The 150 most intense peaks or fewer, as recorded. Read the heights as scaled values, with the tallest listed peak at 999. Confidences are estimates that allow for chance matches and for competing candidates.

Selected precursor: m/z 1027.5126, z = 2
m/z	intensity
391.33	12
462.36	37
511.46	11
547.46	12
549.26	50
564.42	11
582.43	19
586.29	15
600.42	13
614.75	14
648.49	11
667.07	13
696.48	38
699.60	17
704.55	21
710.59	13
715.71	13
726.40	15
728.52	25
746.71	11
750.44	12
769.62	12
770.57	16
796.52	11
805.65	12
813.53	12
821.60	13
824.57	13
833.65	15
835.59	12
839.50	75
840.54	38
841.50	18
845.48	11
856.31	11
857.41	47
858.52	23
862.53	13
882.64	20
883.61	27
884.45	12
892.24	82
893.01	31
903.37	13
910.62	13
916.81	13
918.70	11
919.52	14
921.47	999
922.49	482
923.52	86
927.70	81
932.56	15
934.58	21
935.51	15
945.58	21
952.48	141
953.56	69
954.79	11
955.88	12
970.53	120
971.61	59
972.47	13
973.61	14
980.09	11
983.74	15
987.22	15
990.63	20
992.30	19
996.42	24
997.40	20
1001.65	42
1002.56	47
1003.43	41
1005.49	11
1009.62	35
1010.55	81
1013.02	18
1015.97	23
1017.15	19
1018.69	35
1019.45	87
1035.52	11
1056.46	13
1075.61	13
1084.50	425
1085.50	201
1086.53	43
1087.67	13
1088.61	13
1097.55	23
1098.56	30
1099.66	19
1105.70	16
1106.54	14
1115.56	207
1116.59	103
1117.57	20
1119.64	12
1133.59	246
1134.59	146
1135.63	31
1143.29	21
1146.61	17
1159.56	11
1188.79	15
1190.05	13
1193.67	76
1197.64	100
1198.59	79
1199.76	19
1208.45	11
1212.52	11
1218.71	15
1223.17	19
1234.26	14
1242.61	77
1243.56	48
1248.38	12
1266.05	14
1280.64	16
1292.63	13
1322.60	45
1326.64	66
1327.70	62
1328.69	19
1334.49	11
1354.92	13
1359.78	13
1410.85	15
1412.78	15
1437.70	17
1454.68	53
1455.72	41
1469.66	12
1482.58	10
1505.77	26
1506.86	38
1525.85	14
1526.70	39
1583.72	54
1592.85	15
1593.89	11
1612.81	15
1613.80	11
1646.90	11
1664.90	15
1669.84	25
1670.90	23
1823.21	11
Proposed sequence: SLAIGSAQELYPQFSAESR
Conf.: 99%
Elemental formula: C90H140N24O31
Theoretical neutral mass: 2053.0116 Da
Precursor error: -0.5 ppm
Intensity explained: 62%
Bond coverage: 11 of 18
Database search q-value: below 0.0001
Observed mass: 2053.011 Da
Labelled peaks:
* 462.36 = y4
* 549.26 = y5
* 696.48 = y6
* 728.52 = b8
* 839.50 = b9-18
* 857.41 = b9
* 858.52 = b9 13C
* 892.24 = y16^2
* 921.47 = y8
* 922.49 = y8 13C
* 927.70 = y17^2
* 952.48 = b10-18
* 970.53 = b10
* 971.61 = b10 13C
* 1018.69 = p-18^2
* 1019.45 = p-17^2
* 1084.50 = y9
* 1085.50 = y9 13C
* 1115.56 = b11-18
* 1133.59 = b11
* 1134.59 = b11 13C
* 1197.64 = y10
* 1198.59 = y10 13C
* 1326.64 = y11
* 1327.70 = y11 13C
* 1454.68 = y12
* 1455.72 = y12 13C
* 1505.77 = b14
* 1669.84 = y15
* 1670.90 = y15 13C

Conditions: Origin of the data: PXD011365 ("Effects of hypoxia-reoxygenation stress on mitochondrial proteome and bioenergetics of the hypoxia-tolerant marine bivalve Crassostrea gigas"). The biological source of the sample is Magallana gigas. Conditions of this sample: material: gill mitochondria; extract: phosphoprotein-enriched mitochondrial proteins. Digestion enzyme: trypsin. Fragment m/z values are accurate only to about 0.5.